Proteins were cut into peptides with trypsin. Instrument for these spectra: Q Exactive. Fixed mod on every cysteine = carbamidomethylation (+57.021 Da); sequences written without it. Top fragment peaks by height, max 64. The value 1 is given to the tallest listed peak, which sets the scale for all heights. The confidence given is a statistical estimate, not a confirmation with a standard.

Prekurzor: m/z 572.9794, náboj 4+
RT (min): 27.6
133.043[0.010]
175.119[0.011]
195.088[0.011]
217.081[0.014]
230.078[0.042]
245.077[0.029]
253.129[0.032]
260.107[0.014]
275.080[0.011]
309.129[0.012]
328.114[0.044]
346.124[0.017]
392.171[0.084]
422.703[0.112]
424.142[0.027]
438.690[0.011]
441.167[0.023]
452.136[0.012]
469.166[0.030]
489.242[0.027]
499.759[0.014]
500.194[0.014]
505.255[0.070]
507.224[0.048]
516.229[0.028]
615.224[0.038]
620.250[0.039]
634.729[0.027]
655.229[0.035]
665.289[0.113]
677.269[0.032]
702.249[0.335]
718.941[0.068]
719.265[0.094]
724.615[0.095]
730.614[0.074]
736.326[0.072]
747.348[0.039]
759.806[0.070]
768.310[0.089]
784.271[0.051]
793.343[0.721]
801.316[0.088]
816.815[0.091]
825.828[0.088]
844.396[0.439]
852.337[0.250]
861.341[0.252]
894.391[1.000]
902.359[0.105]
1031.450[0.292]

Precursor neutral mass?
Multiplying (m/z − 1.00728) by 4 gives a neutral mass of 2287.888 Da.

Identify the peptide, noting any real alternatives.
{"VCNGHADECNTHTGACLGCR": "99%"}

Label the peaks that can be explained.
175.119 -> y1+; 392.171 -> y3+; 505.255 -> y4+; 253.129 -> y4++; 665.289 -> y5+; 736.326 -> y6+; 793.343 -> y7+; 894.391 -> y8+; 1031.450 -> y9+; 516.229 -> y9++; 768.310 -> y13++; 825.828 -> y14++; 861.341 -> y15++; 620.250 -> y16+++; 677.269 -> y18+++; 730.614 -> y19+++; 260.107 -> b2+; 438.690 -> y8-H2O++; 507.224 -> y9-H2O++; 816.815 -> y14-H2O++; 852.337 -> y15-H2O++; 195.088 -> internal GH; 217.081 -> internal DE-CO; 245.077 -> internal DE; 275.080 -> internal CN; 309.129 -> internal NGH; 133.043 -> Imm-C(cam)

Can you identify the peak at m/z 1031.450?
The annotation at m/z 1031.450 is y9+, which stands for the last 9 residues (HTGACLGCR), charge 1+.

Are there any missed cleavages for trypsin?
No missed sites.